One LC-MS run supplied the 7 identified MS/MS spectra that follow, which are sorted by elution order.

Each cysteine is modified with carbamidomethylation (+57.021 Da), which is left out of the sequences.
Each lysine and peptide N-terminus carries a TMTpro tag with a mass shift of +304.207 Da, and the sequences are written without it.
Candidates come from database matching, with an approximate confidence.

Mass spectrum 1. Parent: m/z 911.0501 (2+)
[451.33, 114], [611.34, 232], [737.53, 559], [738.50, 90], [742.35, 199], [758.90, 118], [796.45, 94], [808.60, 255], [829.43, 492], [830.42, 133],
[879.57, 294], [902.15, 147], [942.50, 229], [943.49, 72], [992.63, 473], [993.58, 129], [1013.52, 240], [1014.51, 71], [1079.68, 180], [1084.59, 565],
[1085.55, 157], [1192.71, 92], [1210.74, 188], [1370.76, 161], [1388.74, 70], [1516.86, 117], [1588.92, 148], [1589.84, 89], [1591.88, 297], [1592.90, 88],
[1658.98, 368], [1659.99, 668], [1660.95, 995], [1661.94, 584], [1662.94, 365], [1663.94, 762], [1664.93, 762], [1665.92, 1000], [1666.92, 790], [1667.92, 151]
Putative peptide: KAALSMCK
Chance of being right: 0.99
Also possible: none in contention
Modifications: only the fixed ones; Order not shown by the fragments: none
Peak identities: 451.33 = y1, 611.34 = y2, 742.35 = y3, 829.43 = y4, 942.50 = y5, 1013.52 = y6, 1084.59 = y7, 737.53 = b1, 808.60 = b2, 879.57 = b3, 992.63 = b4, 1079.68 = b5, 1210.74 = b6, 1370.76 = b7, 1192.71 = b6-H2O, 902.15 = precursor-H2O++, 738.50 = b1 13C, 830.42 = y4 13C, 943.49 = y5 13C, 993.58 = b4 13C, 1014.51 = y6 13C, 1085.55 = y7 13C

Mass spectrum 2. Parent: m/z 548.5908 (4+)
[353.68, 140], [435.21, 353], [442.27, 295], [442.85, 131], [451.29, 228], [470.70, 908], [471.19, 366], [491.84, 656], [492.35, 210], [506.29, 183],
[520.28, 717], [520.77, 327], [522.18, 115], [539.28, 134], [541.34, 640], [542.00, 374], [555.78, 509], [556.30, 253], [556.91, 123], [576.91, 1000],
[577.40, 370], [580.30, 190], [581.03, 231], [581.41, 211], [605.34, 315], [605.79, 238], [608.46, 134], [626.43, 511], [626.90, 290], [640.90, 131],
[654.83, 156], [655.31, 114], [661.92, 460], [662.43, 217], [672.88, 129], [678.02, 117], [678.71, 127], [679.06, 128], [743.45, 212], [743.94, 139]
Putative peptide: THYYAVAVVKK
Chance of being right: 0.99
Also possible: none in contention
Modifications: only the fixed ones; Order not shown by the fragments: T1-Y3
Peak identities: 451.29 = y1, 576.91 = y5++, 626.43 = y6++, 661.92 = y7++, 743.45 = y8++, 353.68 = b3++, 435.21 = b4++, 470.70 = b5++, 520.28 = b6++, 555.78 = b7++, 605.34 = b8++, 654.83 = b9++

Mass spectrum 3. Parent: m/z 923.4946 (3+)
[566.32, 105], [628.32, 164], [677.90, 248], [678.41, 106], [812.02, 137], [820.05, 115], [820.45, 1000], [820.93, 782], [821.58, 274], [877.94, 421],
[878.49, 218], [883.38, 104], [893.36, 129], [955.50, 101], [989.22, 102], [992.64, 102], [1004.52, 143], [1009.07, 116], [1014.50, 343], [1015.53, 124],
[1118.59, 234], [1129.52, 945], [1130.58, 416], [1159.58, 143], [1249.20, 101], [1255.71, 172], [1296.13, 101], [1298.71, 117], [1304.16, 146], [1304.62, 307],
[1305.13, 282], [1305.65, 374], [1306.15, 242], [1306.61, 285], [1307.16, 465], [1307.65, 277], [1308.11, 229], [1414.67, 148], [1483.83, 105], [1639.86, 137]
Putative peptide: FNWYVDGVEVHNAQTKPR
Chance of being right: 0.99
Also possible: none in contention
Modifications: only the fixed ones; Order not shown by the fragments: Y4-V5, G7-V8, A13-K16, P17-R18
Peak identities: 1004.52 = y6, 1118.59 = y7, 1255.71 = y8, 628.32 = y8++, 677.90 = y9++, 1483.83 = y10, 1639.86 = y12, 820.45 = y12++, 877.94 = y13++, 1009.07 = y15++, 1159.58 = y17++, 566.32 = b2, 1014.50 = b5, 1129.52 = b6, 1414.67 = b9, 883.38 = b12++, 1249.20 = b16++, 1015.53 = b5 13C, 1130.58 = b6 13C

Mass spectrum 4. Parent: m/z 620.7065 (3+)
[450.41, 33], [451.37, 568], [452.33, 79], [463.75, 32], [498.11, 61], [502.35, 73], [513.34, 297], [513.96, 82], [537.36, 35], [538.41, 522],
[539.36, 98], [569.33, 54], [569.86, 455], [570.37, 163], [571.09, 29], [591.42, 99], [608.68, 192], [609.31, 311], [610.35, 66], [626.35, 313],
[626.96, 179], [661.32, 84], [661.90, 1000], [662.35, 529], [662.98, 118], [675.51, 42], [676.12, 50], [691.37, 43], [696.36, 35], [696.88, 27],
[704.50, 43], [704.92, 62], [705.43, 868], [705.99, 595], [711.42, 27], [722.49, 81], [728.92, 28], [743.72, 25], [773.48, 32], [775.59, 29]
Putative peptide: YAATSQVLLASK
Chance of being right: 0.99
Also possible: none in contention
Modifications: only the fixed ones; Order not shown by the fragments: Y1-A2, A3-T4, S5-Q6
Peak identities: 451.37 = y1, 538.41 = y2, 609.31 = y3, 722.49 = y4, 661.32 = y10++, 711.42 = b4, 463.75 = b6++, 513.34 = b7++, 569.86 = b8++, 662.35 = b10++, 705.43 = b11++, 591.42 = y3-H2O, 704.50 = y4-H2O, 626.35 = b9++ or y9++, 452.33 = y1 13C

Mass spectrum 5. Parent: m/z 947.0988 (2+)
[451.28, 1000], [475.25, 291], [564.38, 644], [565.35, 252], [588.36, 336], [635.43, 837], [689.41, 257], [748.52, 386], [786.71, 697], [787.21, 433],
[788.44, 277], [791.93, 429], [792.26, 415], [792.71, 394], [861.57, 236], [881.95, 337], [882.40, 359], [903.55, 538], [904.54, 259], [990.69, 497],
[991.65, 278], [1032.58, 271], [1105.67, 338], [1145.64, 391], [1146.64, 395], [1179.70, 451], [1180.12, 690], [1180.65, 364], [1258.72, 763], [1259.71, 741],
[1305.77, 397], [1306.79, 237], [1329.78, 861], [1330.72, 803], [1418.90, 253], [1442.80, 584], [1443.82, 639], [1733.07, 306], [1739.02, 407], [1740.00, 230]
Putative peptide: GIITVDELLAIK
Chance of being right: 0.99
Also possible: none in contention
Modifications: only the fixed ones; Order not shown by the fragments: G1-I2
Peak identities: 451.28 = y1, 564.38 = y2, 635.43 = y3, 748.52 = y4, 861.57 = y5, 990.69 = y6, 1105.67 = y7, 1305.77 = y9, 1418.90 = y10, 475.25 = b2, 588.36 = b3, 689.41 = b4, 903.55 = b6, 1032.58 = b7, 1145.64 = b8, 1258.72 = b9, 1329.78 = b10, 1442.80 = b11, 565.35 = y2 13C, 904.54 = b6 13C, 991.65 = y6 13C, 1259.71 = b9 13C, 1306.79 = y9 13C, 1330.72 = b10 13C, 1443.82 = b11 13C

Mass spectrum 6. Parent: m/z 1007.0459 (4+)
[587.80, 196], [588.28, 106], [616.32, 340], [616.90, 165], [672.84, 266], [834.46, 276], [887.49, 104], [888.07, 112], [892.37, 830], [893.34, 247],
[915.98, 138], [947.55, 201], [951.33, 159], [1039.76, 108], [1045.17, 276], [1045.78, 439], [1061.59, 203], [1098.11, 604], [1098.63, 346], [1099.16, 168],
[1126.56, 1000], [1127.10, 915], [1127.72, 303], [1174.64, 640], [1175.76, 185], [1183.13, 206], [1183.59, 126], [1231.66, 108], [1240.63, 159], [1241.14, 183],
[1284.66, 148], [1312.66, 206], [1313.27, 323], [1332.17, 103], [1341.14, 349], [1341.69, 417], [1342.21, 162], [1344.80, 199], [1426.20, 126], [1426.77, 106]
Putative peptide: TITDVINIGIGGSDLGPLM(+15.99)VTEALKPYSSEGPR
Chance of being right: 0.90
Also possible: none in contention
Modifications: oxidation on M19; Order not shown by the fragments: T1-V5, P17-K25, P26-R33
Peak identities: 892.37 = y8, 1098.11 = y17++, 1126.56 = y18++, 1183.13 = y19++, 1241.14 = y20++, 1284.66 = y21++, 1312.66 = y22++, 1341.69 = y23++, 1426.20 = y25++, 951.33 = y25+++, 834.46 = b5, 947.55 = b6, 1061.59 = b7, 1174.64 = b8, 587.80 = b8++, 1231.66 = b9, 616.32 = b9++, 1344.80 = b10, 672.84 = b10++, 887.49 = b15++, 915.98 = b16++, 1332.17 = y23-H2O++, 893.34 = y8 13C, 1175.76 = b8 13C

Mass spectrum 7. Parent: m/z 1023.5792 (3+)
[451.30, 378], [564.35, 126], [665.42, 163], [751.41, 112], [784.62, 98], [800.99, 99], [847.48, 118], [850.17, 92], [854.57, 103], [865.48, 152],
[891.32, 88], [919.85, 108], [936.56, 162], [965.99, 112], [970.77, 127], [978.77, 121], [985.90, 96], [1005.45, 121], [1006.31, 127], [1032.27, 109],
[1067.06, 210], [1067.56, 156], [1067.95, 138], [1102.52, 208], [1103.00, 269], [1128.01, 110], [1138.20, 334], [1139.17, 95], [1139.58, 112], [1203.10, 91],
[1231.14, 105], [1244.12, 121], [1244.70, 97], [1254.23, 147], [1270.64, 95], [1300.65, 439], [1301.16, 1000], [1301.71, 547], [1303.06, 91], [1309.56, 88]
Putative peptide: IAIIVDDIIDDVDSFLAAAETLK
Chance of being right: 0.90
Also possible: none in contention
Modifications: only the fixed ones; Order not shown by the fragments: I1-V5, D6-I9, V12-A17
Peak identities: 451.30 = y1, 564.35 = y2, 665.42 = y3, 865.48 = y5, 936.56 = y6, 1128.01 = y18++, 1270.64 = b9, 751.41 = b11++, 1067.06 = b17++, 1102.52 = b18++, 1138.20 = b19++, 1203.10 = b20++, 1309.56 = b22++, 847.48 = y5-H2O, 1139.58 = b8-H2O, 965.99 = b15-H2O++, 1244.12 = b21-H2O++, 1301.16 = b22-H2O++

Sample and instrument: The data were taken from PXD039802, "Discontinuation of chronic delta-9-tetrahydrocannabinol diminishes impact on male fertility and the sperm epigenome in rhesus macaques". Sample source (organism): Macaca mulatta. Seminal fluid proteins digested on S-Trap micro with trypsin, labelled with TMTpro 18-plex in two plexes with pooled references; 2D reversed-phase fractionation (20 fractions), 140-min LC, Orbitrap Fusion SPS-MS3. Sample conditions: run type: fraction series; material: seminal fluid; mixed conditions: pre-THC, moderate THC, heavy THC and post-discontinuation samples plus pooled reference. enzyme=trypsin. Mass spectrometer used: Orbitrap Fusion. Expect fragment mass errors of up to 0.5 m/z.